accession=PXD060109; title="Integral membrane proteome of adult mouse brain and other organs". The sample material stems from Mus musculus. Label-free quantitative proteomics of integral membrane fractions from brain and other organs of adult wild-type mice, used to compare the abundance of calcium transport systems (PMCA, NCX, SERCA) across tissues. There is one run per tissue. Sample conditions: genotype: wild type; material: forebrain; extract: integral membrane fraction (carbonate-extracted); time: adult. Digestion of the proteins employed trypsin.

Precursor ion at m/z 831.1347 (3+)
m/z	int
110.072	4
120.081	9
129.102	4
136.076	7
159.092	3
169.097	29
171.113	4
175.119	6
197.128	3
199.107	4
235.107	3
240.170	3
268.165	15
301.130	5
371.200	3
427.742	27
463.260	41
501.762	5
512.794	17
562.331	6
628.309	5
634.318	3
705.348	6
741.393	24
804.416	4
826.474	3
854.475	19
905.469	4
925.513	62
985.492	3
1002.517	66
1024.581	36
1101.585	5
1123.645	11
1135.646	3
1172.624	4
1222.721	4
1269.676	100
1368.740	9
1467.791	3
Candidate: HYIVDLLAVVVPAVPTVAWLC[Carbamidomethyl]R, probability 0.99
Formula: C118H187N29O28S
Precursor error: +0.1 ppm
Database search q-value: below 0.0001
From protein: Syntaphilin (Snph, Q80U23)
Protein's organism: Mus musculus
Measured neutral mass: 2490.382 Da
Order not shown by the fragments: H1-Y2, I3-D5, W19-C21
Explained peaks: {"immonium H": 110.072, "immonium Y": 136.076, "immonium W": 159.092, "int PA": 169.097, "int AV": 171.113, "y1": 175.119, "int VP": 197.128, "int PT": 199.107, "int VPA": 268.165, "b2": 301.130, "b6++": 371.200, "b7++": 427.742, "b8++": 463.260, "y8++": 501.762, "b9++": 512.794, "b10++": 562.331, "b5": 628.309, "y4": 634.318, "y5": 705.348, "b6": 741.393, "y6": 804.416, "b7": 854.475, "y7": 905.469, "b8": 925.513, "y8-NH3": 985.492, "y8": 1002.517, "b9": 1024.581, "y9": 1101.585, "b10": 1123.645, "y10": 1172.624, "b11": 1222.721, "y11": 1269.676, "y12": 1368.740}